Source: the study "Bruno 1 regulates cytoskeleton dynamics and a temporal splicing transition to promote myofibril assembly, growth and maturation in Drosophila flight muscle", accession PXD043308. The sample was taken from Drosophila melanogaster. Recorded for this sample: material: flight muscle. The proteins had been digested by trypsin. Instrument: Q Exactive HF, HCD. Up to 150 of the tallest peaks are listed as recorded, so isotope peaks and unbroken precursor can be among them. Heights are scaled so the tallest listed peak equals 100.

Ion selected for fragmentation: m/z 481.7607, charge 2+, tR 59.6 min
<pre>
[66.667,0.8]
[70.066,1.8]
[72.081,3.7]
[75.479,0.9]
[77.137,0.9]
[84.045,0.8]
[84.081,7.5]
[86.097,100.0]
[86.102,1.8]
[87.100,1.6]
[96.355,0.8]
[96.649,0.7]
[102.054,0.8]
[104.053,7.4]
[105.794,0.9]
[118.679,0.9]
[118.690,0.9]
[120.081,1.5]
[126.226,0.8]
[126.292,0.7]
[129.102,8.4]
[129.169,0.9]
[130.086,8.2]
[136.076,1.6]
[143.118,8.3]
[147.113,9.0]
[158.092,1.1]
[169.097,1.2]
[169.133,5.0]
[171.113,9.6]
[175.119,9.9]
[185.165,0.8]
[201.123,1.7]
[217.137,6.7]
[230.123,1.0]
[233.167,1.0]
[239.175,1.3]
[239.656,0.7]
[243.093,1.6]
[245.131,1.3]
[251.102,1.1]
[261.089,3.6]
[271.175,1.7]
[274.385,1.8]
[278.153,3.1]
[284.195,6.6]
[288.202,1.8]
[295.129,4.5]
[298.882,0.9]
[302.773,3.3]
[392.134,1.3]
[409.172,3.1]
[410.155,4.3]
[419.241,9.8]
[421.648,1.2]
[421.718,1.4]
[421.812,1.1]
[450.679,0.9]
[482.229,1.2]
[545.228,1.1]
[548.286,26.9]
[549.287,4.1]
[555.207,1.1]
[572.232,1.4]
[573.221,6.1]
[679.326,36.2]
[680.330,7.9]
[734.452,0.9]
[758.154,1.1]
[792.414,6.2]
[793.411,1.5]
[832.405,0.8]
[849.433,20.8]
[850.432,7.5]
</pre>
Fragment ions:
immonium E-H2O	84.045
immonium L/I	86.097
immonium L/I isotope	87.100
immonium E	102.054
immonium M	104.053
a2	143.118
y1-NH3	158.092
b2	171.113
y1	175.119
int(LM-CO)	217.137
int(LM)	245.131
int(ME)	261.089
y2-NH3	271.175
b3	284.195
y2	288.202
int(MEM)	392.134
y3	419.241
y4	548.286
y4 isotope	549.287
y5	679.326
y5 isotope	680.330
y6	792.414
y6 isotope	793.411
y7-NH3	832.405
y7	849.433
y7 isotope	850.432
ID: LGLMEMIR
Reliability: near certain
Theoretical neutral mass: 961.5089 Da | Share of listed intensity explained: 73% | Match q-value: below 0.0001 | Residues whose order the peaks leave open: none